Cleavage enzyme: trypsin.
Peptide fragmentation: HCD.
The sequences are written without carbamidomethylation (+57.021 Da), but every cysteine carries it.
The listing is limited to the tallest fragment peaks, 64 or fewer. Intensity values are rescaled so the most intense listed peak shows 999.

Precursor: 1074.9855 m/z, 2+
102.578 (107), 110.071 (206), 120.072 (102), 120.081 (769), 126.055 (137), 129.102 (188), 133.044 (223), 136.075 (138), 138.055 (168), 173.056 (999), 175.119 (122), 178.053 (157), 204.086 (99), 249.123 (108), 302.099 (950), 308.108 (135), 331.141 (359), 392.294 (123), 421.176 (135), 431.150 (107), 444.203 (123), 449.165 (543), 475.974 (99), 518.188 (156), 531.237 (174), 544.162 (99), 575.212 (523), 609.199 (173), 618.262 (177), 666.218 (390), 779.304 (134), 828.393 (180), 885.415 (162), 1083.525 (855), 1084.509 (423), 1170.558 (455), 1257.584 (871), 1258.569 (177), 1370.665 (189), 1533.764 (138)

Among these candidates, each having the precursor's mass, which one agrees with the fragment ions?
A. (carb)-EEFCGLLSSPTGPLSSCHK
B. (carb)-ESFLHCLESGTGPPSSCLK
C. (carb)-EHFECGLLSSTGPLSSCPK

The answer is (carb)-EEFCGLLSSPTGPLSSCHK, option A. Matches (b and y ions) = 15 for A, 1 for B and 1 for C.

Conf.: very strong, 99%
Explained peaks:
110.071 imm H
120.081 imm F
129.102 y1-H2O
133.044 imm C(cam)
173.056 b1
302.099 b2
308.108 int. FC
331.141 int. CGL
421.176 a3
431.150 b3-H2O
444.203 y3
449.165 b3
531.237 y4
609.199 b4
618.262 y5
666.218 b5
779.304 b6
828.393 y7
885.415 y8
1083.525 y10
1170.558 y11
1257.584 y12
1370.665 y13